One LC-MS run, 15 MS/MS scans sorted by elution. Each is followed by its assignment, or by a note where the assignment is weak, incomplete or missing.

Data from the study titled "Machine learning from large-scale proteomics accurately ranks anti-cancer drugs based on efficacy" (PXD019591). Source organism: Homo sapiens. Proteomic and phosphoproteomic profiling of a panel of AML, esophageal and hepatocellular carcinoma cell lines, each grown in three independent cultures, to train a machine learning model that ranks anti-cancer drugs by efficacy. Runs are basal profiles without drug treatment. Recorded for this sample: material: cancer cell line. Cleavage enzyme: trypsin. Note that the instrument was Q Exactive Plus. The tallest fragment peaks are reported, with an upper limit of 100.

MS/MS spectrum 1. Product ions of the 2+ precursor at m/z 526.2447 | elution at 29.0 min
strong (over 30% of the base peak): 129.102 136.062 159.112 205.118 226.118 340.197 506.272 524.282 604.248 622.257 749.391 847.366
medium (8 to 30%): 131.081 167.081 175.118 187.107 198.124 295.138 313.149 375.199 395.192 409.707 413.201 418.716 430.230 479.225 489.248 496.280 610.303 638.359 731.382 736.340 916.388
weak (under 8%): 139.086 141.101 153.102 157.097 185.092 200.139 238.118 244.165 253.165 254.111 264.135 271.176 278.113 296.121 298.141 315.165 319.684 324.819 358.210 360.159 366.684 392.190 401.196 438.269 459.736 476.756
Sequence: KAAS(+79.97)PSPQSV (confidence 0.90); alternatively KAASPS(+79.97)PQSV (confidence 0.10)
The site of the modification is ambiguous.
Mods: phosphorylation on S4; Theoretical neutral mass: 1050.4747 Da; Bonds covered: 5 of 9; Source protein: Serine/arginine repetitive matrix protein 1 (SRRM1, Q8IYB3); Protein positions: 735-744; Taxon: Homo sapiens; Stretches of unproven order: K1-A2, S4-S6, S9-V10
Explained peaks for the leading candidate: y2 at 205.12 | y4 at 430.23 | b2 at 200.14 | b3 at 271.18 | b6 at 622.26 | b7++ at 360.16 | b8 at 847.37 | y2-H2O at 187.11 | y3-H2O at 315.17 | y4-NH3 at 413.20 | b3-H2O at 253.17 | b4-H3PO4 at 340.20 | b6-H3PO4 at 524.28 | b6-H2O at 604.25 | b8-H3PO4 at 749.39 | b8-H3PO4++ at 375.20 | b9-H2O at 916.39 | b9-H3PO4++ at 418.72 | int PS-CO at 157.10 | int PS-H2O at 167.08 | int PS at 185.09 | int PQ-CO at 198.12 | int PQ at 226.12 | int SPQ-H2O at 295.14 | int SPQ at 313.15

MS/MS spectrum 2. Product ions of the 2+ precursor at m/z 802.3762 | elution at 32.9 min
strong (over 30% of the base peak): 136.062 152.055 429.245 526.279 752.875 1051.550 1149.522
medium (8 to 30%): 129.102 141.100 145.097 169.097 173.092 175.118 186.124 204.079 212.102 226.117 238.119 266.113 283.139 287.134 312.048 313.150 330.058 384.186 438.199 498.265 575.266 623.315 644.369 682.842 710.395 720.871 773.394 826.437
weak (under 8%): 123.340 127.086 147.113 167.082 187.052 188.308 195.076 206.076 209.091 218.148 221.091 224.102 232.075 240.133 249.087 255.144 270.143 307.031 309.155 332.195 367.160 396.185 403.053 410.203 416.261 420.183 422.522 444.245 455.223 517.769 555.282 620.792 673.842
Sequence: TANPAPQSQLS(+79.97)PNAK (confidence 0.95)
Mods: phosphorylation on S11; Theoretical neutral mass: 1602.7403 Da; Bonds covered: 8 of 14; Source protein: Protein Tob2 (TOB2, Q14106); Protein positions: 244-258; Taxon: Homo sapiens; Stretches of unproven order: T1-A2, P6-S11
Explained peaks: y1 at 147.11 | y2 at 218.15 | y3 at 332.20 | y4 at 429.25 | y10 at 1149.52 | y10++ at 575.27 | b2 at 173.09 | b3 at 287.13 | b4 at 384.19 | b5 at 455.22 | y1-H2O at 129.10 | y5-H3PO4 at 498.27 | y8-H3PO4 at 826.44 | y10-H3PO4 at 1051.55 | y10-H3PO4++ at 526.28 | b4-NH3 at 367.16 | b5-NH3 at 438.20 | a2 at 145.10 | int PA-CO at 141.10 | int PA at 169.10 | int NP at 212.10 | int PQ at 226.12 | int ANP at 283.14 | int PQS at 313.15

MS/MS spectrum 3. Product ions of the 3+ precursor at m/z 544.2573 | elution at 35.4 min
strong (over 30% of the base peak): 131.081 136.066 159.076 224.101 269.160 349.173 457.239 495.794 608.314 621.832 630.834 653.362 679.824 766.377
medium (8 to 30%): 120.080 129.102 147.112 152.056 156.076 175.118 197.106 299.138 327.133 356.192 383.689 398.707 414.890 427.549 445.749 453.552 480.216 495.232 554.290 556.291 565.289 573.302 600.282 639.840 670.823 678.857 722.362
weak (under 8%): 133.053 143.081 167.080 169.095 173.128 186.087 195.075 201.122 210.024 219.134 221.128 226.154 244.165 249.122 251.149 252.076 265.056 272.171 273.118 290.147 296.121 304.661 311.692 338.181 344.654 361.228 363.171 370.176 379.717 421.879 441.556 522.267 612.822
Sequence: SANPTRPSS(+79.97)PVTSHI (confidence 0.75); alternatively SANPTRPS(+79.97)SPVTSHI (confidence 0.25)
The site of the modification is ambiguous.
Source protein: Ubiquitin carboxyl-terminal hydrolase BAP1 (BAP1, Q92560); Protein positions: 513-527; Taxon: Homo sapiens
Explained peaks for the leading candidate: y2 at 269.16 | y3 at 356.19 | y4 at 457.24 | y6 at 653.36 | y12++ at 679.82 | y12+++ at 453.55 | b2 at 159.08 | b3 at 273.12 | b4 at 370.18 | y2-H2O at 251.15 | y3-H2O at 338.18 | y12-H3PO4++ at 630.83 | y12-H2O++ at 670.82 | a2 at 131.08 | int PVTSH at 522.27

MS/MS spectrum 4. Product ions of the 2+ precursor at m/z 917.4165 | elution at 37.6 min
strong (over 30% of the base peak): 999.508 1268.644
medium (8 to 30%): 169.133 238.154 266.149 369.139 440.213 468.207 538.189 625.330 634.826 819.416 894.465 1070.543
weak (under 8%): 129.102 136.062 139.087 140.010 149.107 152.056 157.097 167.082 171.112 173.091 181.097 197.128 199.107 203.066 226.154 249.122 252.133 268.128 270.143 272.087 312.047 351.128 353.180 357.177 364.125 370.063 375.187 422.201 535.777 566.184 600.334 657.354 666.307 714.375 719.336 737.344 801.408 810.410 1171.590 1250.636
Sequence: SDS(+79.97)PVPTAPTSGGPKPSTA (confidence 0.98)
Mods: phosphorylation on S3; Theoretical neutral mass: 1832.8193 Da; Bonds covered: 11 of 18; Source protein: N(6)-adenosine-methyltransferase catalytic subunit METTL3 (METTL3, Q86U44); Protein positions: 48-66; Taxon: Homo sapiens; Stretches of unproven order: S1-D2, P4-V5, P9-T10, P14-K15, P16-A19
Explained peaks: y4 at 375.19 | y6 at 600.33 | y7 at 657.35 | y8 at 714.38 | y9 at 801.41 | y11 at 999.51 | y12 at 1070.54 | y12++ at 535.78 | y13 at 1171.59 | y14 at 1268.64 | y14++ at 634.83 | b2 at 203.07 | b3 at 370.06 | b5 at 566.18 | y2-H2O at 173.09 | y4-H2O at 357.18 | y14-H2O at 1250.64 | b3-H3PO4 at 272.09 | b4-H3PO4 at 369.14 | b5-H3PO4 at 468.21 | b7-H3PO4 at 666.31 | b8-H3PO4 at 737.34 | a5 at 538.19 | int PV-CO at 169.13 | int PT-CO at 171.11 | int PT-H2O at 181.10 | int PV at 197.13 | int PT at 199.11 | int PK at 226.15 | int PTA-H2O at 252.13 | int PTA at 270.14 | int S(+79.97)PV at 364.13

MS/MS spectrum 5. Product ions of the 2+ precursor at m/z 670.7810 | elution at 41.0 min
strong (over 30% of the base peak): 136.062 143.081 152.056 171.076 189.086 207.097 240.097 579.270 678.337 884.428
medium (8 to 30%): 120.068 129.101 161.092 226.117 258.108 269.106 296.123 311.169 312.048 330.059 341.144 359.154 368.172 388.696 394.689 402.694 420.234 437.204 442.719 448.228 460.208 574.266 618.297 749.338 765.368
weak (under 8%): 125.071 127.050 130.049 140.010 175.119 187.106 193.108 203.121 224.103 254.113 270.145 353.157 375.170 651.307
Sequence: ST(+79.97)STPNVHMVST (confidence 0.55); alternatively S(+79.97)TSTPNVHMVST (confidence 0.30); alternatively STS(+79.97)TPNVHMVST (confidence 0.10)
The site of the modification is ambiguous.
Explained peaks for the leading candidate: y1 at 120.07 | y2 at 207.10 | y4 at 437.20 | y5 at 574.27 | y8 at 884.43 | y8++ at 442.72 | y2-H2O at 189.09 | b2-H3PO4 at 171.08 | b3-H3PO4 at 258.11 | b4-H3PO4 at 359.15 | int PNV at 311.17 | int VHM at 368.17 | int PNVH at 448.23 | int PNVHM at 579.27 | int PNVHMV at 678.34

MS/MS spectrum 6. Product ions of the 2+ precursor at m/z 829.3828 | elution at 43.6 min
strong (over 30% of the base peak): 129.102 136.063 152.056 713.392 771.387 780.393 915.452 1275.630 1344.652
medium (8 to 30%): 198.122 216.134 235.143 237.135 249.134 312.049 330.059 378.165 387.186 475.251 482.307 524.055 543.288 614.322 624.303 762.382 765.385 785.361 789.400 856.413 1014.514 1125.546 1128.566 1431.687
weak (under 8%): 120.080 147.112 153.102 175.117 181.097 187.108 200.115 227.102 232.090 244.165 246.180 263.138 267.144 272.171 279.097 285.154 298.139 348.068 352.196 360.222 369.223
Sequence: KSS(+79.97)FNVSDVARPEAA (confidence 0.90); alternatively KS(+79.97)SFNVSDVARPEAA (confidence 0.05)
The site of the modification is ambiguous.
Mods: phosphorylation on S3; Theoretical neutral mass: 1656.7509 Da; Bonds covered: 9 of 14; Source protein: Rho GTPase-activating protein 45 (ARHGAP45, Q92619); Protein positions: 576-590; Taxon: Homo sapiens; Stretches of unproven order: K1-S2, S7-D8, P12-A15
Explained peaks for the leading candidate: y4 at 387.19 | y5 at 543.29 | y6 at 614.32 | y7 at 713.39 | y9 at 915.45 | y10 at 1014.51 | y11 at 1128.57 | y12 at 1275.63 | b2 at 216.13 | y13-H3PO4 at 1344.65 | y14-H3PO4 at 1431.69 | b2-H2O at 198.12 | b3-H3PO4 at 285.15 | precursor-H3PO4++ at 780.39 | int PEA at 298.14 | F immonium at 120.08

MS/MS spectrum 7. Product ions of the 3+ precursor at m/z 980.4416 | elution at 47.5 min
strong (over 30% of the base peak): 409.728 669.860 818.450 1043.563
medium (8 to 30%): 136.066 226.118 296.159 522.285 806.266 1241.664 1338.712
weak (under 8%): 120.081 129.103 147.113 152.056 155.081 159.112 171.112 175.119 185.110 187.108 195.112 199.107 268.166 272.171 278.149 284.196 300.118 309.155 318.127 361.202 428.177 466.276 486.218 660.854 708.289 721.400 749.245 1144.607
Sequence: SVTTDYEGPGS(+79.97)PGASDPPTPQPPTGPPPR (confidence 0.50); alternatively SVTTDY(+79.97)EGPGSPGASDPPTPQPPTGPPPR (confidence 0.10); alternatively SVTTDYEGPGSPGAS(+79.97)DPPTPQPPTGPPPR (confidence 0.10); alternatively SVT(+79.97)TDYEGPGSPGASDPPTPQPPTGPPPR (confidence 0.05); alternatively something unlisted (confidence 0.25)
The site of the modification is ambiguous.
Explained peaks for the leading candidate: y1 at 175.12 | y2 at 272.17 | y4 at 466.28 | y7 at 721.40 | y7++ at 361.20 | y8 at 818.45 | y8++ at 409.73 | y10 at 1043.56 | y10++ at 522.29 | y11 at 1144.61 | y12 at 1241.66 | y13 at 1338.71 | y13++ at 669.86 | b2 at 187.11 | y13-H2O++ at 660.85 | b5-H2O at 486.22 | a2 at 159.11 | int GP at 155.08 | int PT-CO at 171.11 | int PP at 195.11 | int PT at 199.11 | int PQ at 226.12 | int PPT-H2O at 278.15 | int PPT at 296.16 | int SDP at 300.12 | int TTD at 318.13 | int PGASD at 428.18

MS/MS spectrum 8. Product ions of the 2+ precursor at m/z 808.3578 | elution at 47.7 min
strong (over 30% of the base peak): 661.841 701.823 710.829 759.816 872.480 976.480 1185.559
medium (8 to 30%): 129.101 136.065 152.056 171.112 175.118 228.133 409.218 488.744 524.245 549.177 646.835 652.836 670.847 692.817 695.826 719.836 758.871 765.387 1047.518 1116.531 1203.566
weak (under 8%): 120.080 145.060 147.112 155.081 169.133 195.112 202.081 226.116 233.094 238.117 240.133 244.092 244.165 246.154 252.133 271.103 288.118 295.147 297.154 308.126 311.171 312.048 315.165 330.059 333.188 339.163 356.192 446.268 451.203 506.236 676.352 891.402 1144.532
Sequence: LGGSSS(+79.97)APNLQDYAR (confidence 0.95); alternatively LGGSS(+79.97)SAPNLQDYAR (confidence 0.05)
The site of the modification is ambiguous.
Mods: phosphorylation on S6; Theoretical neutral mass: 1614.7039 Da; Bonds covered: 10 of 14; Stretches of unproven order: L1-G2, S5-S6, P8-N9, L10-Q11
Explained peaks for the leading candidate: y1 at 175.12 | y2 at 246.15 | y3 at 409.22 | y4 at 524.25 | y6 at 765.39 | y8 at 976.48 | y8++ at 488.74 | y9 at 1047.52 | b2 at 171.11 | b3 at 228.13 | b4 at 315.17 | y4-H2O at 506.24 | y10-H3PO4 at 1116.53 | y11-H3PO4 at 1203.57 | b4-H2O at 297.15 | int GGS at 202.08 | int NLQ at 356.19

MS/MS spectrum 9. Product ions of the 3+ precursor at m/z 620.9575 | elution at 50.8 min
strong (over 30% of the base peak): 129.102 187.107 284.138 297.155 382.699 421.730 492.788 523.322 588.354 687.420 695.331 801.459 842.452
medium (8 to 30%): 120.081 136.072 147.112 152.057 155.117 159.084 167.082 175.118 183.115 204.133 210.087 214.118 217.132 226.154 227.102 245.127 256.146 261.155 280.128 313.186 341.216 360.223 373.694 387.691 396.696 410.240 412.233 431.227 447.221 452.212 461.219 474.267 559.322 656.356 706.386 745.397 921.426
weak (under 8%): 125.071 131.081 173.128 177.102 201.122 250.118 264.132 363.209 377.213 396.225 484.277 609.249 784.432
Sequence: KPSPSES(+79.97)PEPWKPFPA (confidence 0.70); alternatively KPSPS(+79.97)ESPEPWKPFPA (confidence 0.20)
The site of the modification is ambiguous.
Source protein: Chromosome alignment-maintaining phosphoprotein 1 (CHAMP1, Q96JM3); Protein positions: 280-295; Taxon: Homo sapiens
Explained peaks for the leading candidate: y2 at 187.11 | y4 at 431.23 | y5 at 559.32 | y6 at 745.40 | y7 at 842.45 | y7++ at 421.73 | b2 at 226.15 | b3 at 313.19 | b4 at 410.24 | b7-H3PO4 at 695.33 | b8-H3PO4++ at 396.70 | b9-H3PO4 at 921.43 | b9-H3PO4++ at 461.22 | int PWK at 412.23 | int PWKPF at 656.36 | F immonium at 120.08

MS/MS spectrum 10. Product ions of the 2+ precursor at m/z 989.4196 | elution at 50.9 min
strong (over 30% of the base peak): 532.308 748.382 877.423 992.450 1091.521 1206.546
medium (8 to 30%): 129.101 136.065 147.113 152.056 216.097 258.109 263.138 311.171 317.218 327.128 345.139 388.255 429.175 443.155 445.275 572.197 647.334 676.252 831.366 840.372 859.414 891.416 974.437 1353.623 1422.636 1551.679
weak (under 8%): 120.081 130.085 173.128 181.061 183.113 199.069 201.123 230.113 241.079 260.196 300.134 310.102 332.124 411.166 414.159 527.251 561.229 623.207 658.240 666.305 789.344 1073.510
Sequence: ISQES(+79.97)FDVDETDSGAGLK (confidence 0.95)
Mods: phosphorylation on S5; Theoretical neutral mass: 1976.8252 Da; Bonds covered: 14 of 17; Source protein: DNA fragmentation factor subunit alpha (DFFA, O00273); Protein positions: 106-123; Taxon: Homo sapiens; Stretches of unproven order: I1-S2, Q3-S5
Explained peaks: y1 at 147.11 | y2 at 260.20 | y3 at 317.22 | y4 at 388.26 | y5 at 445.28 | y6 at 532.31 | y7 at 647.33 | y8 at 748.38 | y9 at 877.42 | y10 at 992.45 | y11 at 1091.52 | y12 at 1206.55 | y13 at 1353.62 | b2 at 201.12 | y1-H2O at 129.10 | y1-NH3 at 130.09 | y9-H2O at 859.41 | y10-H2O at 974.44 | y11-H2O at 1073.51 | y14-H3PO4 at 1422.64 | y15-H3PO4 at 1551.68 | y16-H3PO4++ at 840.37 | b2-H2O at 183.11 | b3-H2O at 311.17 | b7-H3PO4 at 789.34 | a2 at 173.13 | int SQ at 216.10 | int QE-CO at 230.11 | int QE at 258.11 | int SQE-H2O at 327.13 | int SQE at 345.14 | F immonium at 120.08

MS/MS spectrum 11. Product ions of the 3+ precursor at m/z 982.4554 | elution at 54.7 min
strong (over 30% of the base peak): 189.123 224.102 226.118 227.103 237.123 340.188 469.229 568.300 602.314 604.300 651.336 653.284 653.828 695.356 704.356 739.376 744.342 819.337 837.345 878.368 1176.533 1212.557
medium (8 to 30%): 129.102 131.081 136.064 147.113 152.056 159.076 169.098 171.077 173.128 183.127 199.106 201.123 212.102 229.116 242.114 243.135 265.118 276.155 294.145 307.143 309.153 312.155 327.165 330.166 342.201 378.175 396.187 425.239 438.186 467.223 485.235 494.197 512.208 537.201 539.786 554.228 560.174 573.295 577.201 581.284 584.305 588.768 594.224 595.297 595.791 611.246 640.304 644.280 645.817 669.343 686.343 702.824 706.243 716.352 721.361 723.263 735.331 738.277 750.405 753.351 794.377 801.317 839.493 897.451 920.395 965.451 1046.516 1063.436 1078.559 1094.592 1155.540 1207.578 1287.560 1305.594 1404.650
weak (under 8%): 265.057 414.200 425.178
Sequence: S(+79.97)PGSNSKVPEIEVTVEGPNNNNPQTSAV (confidence 0.40); alternatively SPGSNS(+79.97)KVPEIEVTVEGPNNNNPQTSAV (confidence 0.30); alternatively SPGS(+79.97)NSKVPEIEVTVEGPNNNNPQTSAV (confidence 0.30)
The site of the modification is ambiguous.
Source protein: General transcription factor II-I (GTF2I, P78347); Protein positions: 674-701; Taxon: Homo sapiens
Explained peaks for the leading candidate: y2 at 189.12 | y3 at 276.16 | y6 at 602.31 | y7 at 716.35 | y11 at 1155.54 | y12 at 1212.56 | b2 at 265.06 | b7 at 738.28 | b8 at 837.35 | b10 at 1063.44 | b11 at 1176.53 | b11++ at 588.77 | b12 at 1305.59 | b12++ at 653.28 | b13 at 1404.65 | b13++ at 702.82 | b14++ at 753.35 | y6-H2O at 584.31 | b3-H3PO4 at 224.10 | b5-H3PO4 at 425.18 | b6-H3PO4 at 512.21 | b7-H3PO4 at 640.30 | b8-H3PO4 at 739.38 | b8-H2O at 819.34 | b10-H3PO4 at 965.45 | b11-H3PO4 at 1078.56 | b11-H3PO4++ at 539.79 | b12-H3PO4 at 1207.58 | b12-H2O at 1287.56 | b12-H3PO4++ at 604.30 | b12-H2O++ at 644.28 | b13-H3PO4++ at 653.83 | b14-H3PO4++ at 704.36 | b14-H2O++ at 744.34 | b15-NH3++ at 794.38 | int SA-CO at 131.08 | int SA at 159.08 | int VT-CO at 173.13 | int PE-CO at 199.11 | int VT at 201.12 | int PN at 212.10 | int PQ at 226.12 | int PE at 227.10 | int EV at 229.12 | int PGS at 242.11 | int EI at 243.14 | int PQT-H2O at 309.15 | int EVT-H2O at 312.16 | int PQT at 327.17 | int EVT at 330.17 | int PEI at 340.19 | int IEV at 342.20 | int PQTS at 414.20 | int PEIE at 469.23 | int PQTSA at 485.24 | int PNNNN at 554.23 | int PEIEV at 568.30 | int PEIEVT at 669.34

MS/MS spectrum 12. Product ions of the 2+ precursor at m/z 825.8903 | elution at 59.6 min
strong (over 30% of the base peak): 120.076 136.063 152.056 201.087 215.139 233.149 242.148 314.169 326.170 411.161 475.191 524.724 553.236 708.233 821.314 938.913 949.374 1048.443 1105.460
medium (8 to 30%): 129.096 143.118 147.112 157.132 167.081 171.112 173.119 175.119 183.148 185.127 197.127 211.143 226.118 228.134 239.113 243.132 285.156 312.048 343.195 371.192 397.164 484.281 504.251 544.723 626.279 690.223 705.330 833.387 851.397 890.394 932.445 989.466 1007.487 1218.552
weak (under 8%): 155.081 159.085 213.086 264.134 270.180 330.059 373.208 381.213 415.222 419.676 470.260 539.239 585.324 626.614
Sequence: HTS(+79.97)TSNIQVGLAELT (confidence 0.50); alternatively HTST(+79.97)SNIQVGLAELT (confidence 0.30); alternatively HTSTS(+79.97)NIQVGLAELT (confidence 0.15)
The site of the modification is ambiguous.
Source protein: Leucine zipper protein 1 (LUZP1, Q86V48); Protein positions: 818-832; Taxon: Homo sapiens
Explained peaks for the leading candidate: y2 at 233.15 | b2 at 239.11 | b6 at 708.23 | b7 at 821.31 | b7++ at 411.16 | b8 at 949.37 | b8++ at 475.19 | b9 at 1048.44 | b9++ at 524.72 | b10 at 1105.46 | b10++ at 553.24 | b11 at 1218.55 | y2-H2O at 215.14 | y4-H2O at 415.22 | y6-H2O at 585.32 | b6-H2O at 690.22 | b8-H3PO4 at 851.40 | b10-H3PO4 at 1007.49 | b10-H3PO4++ at 504.25 | b10-NH3++ at 544.72 | int GL-CO at 143.12 | int LA-CO at 157.13 | int GL at 171.11 | int LA at 185.13 | int AE at 201.09 | int NI at 228.13 | int IQ at 242.15 | int EL at 243.13 | int VGL at 270.18 | int QVG at 285.16 | int LAE at 314.17 | int GLAE at 371.19

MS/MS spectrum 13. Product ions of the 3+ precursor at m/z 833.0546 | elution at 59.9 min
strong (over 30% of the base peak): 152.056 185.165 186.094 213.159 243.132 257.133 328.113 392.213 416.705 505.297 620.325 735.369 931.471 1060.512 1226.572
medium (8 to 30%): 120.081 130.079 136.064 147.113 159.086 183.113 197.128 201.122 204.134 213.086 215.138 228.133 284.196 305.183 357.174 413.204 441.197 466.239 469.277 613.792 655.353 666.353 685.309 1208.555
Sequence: VLAGQWTGS(+79.97)TENLEVPDDISTGK (confidence 0.55); alternatively VLAGQWTGST(+79.97)ENLEVPDDISTGK (confidence 0.25); alternatively VLAGQWT(+79.97)GSTENLEVPDDISTGK (confidence 0.15)
The site of the modification is ambiguous.
Source protein: Girdin (CCDC88A, Q3V6T2); Protein positions: 1500-1522; Taxon: Homo sapiens
Explained peaks for the leading candidate: y1 at 147.11 | y2 at 204.13 | y3 at 305.18 | y4 at 392.21 | y5 at 505.30 | y6 at 620.33 | y8++ at 416.71 | y9 at 931.47 | y9++ at 466.24 | y10 at 1060.51 | b2 at 213.16 | b3 at 284.20 | b5 at 469.28 | b6 at 655.35 | b12-H3PO4 at 1226.57 | a2 at 185.17 | int IS-H2O at 183.11 | int VP at 197.13 | int IS at 201.12 | int PD at 213.09 | int LE-CO at 215.14 | int NL at 228.13 | int LE at 243.13 | int PDD at 328.11 | int ENL at 357.17 | int EVPD at 441.20

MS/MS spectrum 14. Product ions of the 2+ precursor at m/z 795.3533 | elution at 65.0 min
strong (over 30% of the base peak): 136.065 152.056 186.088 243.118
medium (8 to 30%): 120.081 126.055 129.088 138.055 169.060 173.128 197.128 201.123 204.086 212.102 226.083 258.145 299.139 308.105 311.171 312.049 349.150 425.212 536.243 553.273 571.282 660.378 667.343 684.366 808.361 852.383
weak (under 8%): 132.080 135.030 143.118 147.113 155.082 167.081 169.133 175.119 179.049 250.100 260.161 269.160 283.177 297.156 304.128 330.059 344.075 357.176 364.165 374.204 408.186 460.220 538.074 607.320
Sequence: GQYYGGS(+79.97)LPNVNQI (confidence 0.65); alternatively something unlisted (confidence 0.35)
Explained peaks: y2 at 260.16 | y3 at 374.20 | y6 at 684.37 | b2 at 186.09 | b3 at 349.15 | y3-NH3 at 357.18 | y6-NH3 at 667.34 | b2-NH3 at 169.06 | b8-H3PO4 at 808.36 | int PNV at 311.17 | int PNVN at 425.21 | int PNVNQ at 553.27

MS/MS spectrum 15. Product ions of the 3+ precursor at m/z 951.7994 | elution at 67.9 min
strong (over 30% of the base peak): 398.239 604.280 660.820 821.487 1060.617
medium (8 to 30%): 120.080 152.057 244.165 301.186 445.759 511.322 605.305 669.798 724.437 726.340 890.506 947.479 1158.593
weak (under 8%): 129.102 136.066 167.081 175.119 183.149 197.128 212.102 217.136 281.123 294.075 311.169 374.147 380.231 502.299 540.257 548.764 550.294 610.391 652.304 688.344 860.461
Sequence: IPVHQN(+0.98)GLSMNQMLMGLS(+79.97)PNVLPGPK (confidence 0.85); alternatively something unlisted (confidence 0.15)
Mods: deamidation on N6 and phosphorylation on S18; Theoretical neutral mass: 2852.3788 Da; Bonds covered: 11 of 25; Source protein: Dachshund homolog 1 (DACH1, Q9UI36); Protein positions: 530-555; Taxon: Homo sapiens; Stretches of unproven order: I1-L8, S9-Q12, L14-M15, G16-S18, P25-K26
Explained peaks: y2 at 244.17 | y3 at 301.19 | y4 at 398.24 | y5 at 511.32 | y6 at 610.39 | y7 at 724.44 | y8 at 821.49 | y11 at 1158.59 | b8 at 860.46 | b12++ at 660.82 | b13++ at 726.34 | y1-H2O at 129.10 | y4-H2O at 380.23 | y9-H3PO4 at 890.51 | y9-H3PO4++ at 445.76 | y10-H3PO4++ at 502.30 | y11-H3PO4 at 1060.62 | b12-NH3++ at 652.30 | a2 at 183.15 | int PV at 197.13 | int PN at 212.10 | int PNV at 311.17 | int MNQ at 374.15